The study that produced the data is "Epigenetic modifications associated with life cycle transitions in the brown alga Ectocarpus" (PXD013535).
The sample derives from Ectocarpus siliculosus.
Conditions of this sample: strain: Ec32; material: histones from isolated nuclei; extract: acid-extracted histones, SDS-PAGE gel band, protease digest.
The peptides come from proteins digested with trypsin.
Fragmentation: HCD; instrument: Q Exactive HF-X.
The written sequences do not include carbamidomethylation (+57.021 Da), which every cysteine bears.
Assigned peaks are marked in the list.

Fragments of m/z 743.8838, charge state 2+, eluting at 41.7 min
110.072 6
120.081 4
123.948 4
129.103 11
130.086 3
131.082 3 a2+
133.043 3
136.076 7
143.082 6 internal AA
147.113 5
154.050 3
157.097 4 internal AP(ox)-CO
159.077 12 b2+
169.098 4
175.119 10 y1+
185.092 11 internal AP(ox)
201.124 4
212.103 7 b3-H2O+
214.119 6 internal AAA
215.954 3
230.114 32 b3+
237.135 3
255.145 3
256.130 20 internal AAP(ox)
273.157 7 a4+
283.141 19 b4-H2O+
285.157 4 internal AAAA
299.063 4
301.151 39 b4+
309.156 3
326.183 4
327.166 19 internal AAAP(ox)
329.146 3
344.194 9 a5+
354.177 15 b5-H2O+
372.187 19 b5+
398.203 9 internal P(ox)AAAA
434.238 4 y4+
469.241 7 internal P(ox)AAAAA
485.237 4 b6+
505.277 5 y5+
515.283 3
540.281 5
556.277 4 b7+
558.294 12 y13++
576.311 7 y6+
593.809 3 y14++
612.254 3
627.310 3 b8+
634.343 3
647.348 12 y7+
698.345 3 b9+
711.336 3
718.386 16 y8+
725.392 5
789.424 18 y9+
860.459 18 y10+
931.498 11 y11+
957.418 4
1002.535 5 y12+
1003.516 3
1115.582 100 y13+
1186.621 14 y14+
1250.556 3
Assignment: SAAAAP(ox)AAAAAAAAATSR
Confidence: highly likely
Next best: none close
Modifications: oxidation on P6; Matched intensity: 82%; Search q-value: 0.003; From protein: Uncharacterized protein (Esi_0177_0024, D7FN86); Protein positions: 141-158; Organism: Ectocarpus siliculosus; Measured neutral mass: 1485.753 Da